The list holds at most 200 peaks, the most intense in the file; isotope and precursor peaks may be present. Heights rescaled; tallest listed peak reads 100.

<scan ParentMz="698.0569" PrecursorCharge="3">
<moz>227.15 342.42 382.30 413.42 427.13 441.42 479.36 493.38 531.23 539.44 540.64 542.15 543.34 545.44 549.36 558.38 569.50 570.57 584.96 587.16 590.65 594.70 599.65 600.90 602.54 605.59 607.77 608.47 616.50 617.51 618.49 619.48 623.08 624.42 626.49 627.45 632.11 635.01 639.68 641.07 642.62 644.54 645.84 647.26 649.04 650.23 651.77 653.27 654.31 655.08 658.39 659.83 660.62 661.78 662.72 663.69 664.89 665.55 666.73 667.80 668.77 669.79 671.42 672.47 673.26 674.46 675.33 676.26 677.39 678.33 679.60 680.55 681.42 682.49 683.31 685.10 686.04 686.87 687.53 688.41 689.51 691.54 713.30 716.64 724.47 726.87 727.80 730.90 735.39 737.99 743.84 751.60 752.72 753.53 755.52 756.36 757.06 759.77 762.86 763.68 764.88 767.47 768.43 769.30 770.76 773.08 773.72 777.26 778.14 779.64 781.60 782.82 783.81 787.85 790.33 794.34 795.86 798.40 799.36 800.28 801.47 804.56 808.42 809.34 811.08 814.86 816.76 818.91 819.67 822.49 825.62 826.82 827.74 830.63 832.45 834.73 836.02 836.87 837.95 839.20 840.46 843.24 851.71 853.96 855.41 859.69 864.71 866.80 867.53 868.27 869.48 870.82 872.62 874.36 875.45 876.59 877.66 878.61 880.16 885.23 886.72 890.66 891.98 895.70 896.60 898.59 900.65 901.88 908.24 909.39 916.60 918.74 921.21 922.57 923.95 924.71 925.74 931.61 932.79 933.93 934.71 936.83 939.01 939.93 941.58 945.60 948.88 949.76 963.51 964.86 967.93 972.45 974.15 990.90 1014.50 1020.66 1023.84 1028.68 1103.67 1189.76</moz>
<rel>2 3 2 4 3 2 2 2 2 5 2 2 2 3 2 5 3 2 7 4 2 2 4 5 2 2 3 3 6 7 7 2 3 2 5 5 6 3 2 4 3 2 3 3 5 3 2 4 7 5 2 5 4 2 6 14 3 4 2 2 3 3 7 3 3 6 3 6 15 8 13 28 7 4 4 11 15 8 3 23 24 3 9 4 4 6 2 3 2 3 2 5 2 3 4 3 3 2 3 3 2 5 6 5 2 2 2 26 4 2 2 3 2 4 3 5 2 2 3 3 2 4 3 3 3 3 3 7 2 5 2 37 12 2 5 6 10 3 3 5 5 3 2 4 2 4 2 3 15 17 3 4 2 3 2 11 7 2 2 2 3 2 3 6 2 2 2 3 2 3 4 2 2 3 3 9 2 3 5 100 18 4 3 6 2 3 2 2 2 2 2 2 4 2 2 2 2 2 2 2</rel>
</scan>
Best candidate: LIDVVQVQDITHLPFAQR
Posterior probability: 95%
Modified residues: none | Chemical formula: C95H154N26O27 | Calculated monoisotopic mass: 2091.1477 Da | Precursor mass error: +0.6 ppm | Explained intensity: 22% | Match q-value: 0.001 | Organism: Selaginella moellendorffii | Observed mass: 2091.149 Da | Order not fixed by the main ion series: D3-V4, Q6-V7, Q8-T11, H12-R18
Fragment matches: 868.27 y7 | 663.69 y11^2 | 777.26 y13^2 | 826.82 y14^2 | 933.93 y16^2 | 227.15 b2 | 767.47 b7 | 924.71 y16-18^2 | 713.30 y12^2 or y6-18

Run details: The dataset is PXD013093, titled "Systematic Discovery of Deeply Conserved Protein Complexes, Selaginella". The specimen is from Selaginella moellendorffii. The sample: run type: fraction series; material: green tissue; extract: native protein extract, size exclusion chromatography; fraction: SEC fraction 12. The proteins had been digested by trypsin. The data come from Orbitrap Fusion Lumos. MS2 resolution: low (0.5 m/z tolerance).